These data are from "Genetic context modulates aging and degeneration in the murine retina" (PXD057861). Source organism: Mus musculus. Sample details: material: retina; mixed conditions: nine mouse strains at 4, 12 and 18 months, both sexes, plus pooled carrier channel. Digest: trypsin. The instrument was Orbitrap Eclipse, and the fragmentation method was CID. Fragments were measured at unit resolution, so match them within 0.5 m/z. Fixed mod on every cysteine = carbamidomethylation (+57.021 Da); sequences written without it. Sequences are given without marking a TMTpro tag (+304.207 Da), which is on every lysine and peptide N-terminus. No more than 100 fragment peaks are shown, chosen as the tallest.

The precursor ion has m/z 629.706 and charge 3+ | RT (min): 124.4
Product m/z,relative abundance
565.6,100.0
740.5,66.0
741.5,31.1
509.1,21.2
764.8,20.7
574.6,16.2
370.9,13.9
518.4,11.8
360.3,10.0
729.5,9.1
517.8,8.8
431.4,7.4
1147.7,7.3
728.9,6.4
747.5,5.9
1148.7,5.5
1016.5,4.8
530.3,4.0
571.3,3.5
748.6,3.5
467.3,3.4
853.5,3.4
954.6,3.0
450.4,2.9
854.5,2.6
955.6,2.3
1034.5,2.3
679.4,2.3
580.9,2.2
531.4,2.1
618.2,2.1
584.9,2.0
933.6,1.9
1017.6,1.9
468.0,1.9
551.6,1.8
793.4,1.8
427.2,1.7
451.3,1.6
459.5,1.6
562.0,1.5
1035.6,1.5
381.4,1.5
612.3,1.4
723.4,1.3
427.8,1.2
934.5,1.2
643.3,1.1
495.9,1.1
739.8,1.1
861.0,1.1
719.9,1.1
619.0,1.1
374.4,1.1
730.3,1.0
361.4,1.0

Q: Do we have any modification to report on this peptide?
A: No modification to report.

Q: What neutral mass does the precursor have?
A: First m/z − 1.00728, then × 3: 1886.096 Da.

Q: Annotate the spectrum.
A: b7-H2O^2 (565.6), y7 (740.5), y7 isotope (741.5), b11^2 (764.8), b7^2 (574.6), y7^2 (370.9), y3 (360.3), b6^2 (517.8), b7 (1147.7), b10^2 (728.9), b4 (747.5), b7 isotope (1148.7), b6-H2O (1016.5), y5 (530.3), b4 isotope (748.6), y8 (853.5), y9 (954.6), y9 isotope (955.6), b6 (1034.5), b9^2 (679.4), b6-H2O isotope (1017.6), b6 isotope (1035.6), y3 isotope (361.4)

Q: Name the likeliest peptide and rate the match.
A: VTEIWTLPLVAGQR (confidence 99%)